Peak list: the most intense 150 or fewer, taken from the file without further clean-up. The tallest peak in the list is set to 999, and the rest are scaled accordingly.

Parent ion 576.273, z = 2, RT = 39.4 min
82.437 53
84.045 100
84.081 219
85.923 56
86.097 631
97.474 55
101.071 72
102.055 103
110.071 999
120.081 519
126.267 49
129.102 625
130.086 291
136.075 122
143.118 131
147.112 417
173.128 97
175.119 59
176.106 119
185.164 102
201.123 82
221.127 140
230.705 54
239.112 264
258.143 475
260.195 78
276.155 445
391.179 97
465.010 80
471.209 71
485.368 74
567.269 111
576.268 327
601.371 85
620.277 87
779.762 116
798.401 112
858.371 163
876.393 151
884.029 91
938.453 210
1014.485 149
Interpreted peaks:
| m/z | ion |
|---|---|
| 84.045 | immonium E-H2O |
| 84.081 | immonium K-NH3 |
| 86.097 | immonium L/I |
| 102.055 | immonium E |
| 110.071 | immonium H |
| 120.081 | immonium F |
| 129.102 | y1-H2O |
| 130.086 | y1-NH3 |
| 147.112 | y1 |
| 239.112 | b2 |
| 258.143 | y2-H2O |
| 276.155 | y2 |
| 391.179 | y3 |
| 567.269 | precursor-H2O^2 |
| 576.268 | precursor^2 |
| 798.401 | y6 |
| 858.371 | b7-H2O |
| 876.393 | b7 |
| 1014.485 | y8 |
Proposed peptide: HTDFFLDEK
Confidence: very high, 99%
Molecular formula: C53H74N12O17; Theoretical neutral mass: 1150.5295 Da; Intensity explained: 75%; Cleavages seen: 6 of 8; Protein match: Nuclear migration protein nudC (GSPATT00005421001, A0BQ53); Taxon: Paramecium tetraurelia; Stretches of unproven order: F4-L6

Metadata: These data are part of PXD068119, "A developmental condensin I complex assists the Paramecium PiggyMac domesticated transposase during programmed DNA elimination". The biological material was derived from Paramecium tetraurelia. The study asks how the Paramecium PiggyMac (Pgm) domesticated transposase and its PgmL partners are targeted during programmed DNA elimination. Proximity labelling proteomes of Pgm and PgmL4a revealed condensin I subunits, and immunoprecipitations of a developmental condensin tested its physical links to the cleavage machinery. The protein sample was treated with trypsin for digestion. Data were collected on timsTOF Pro 2.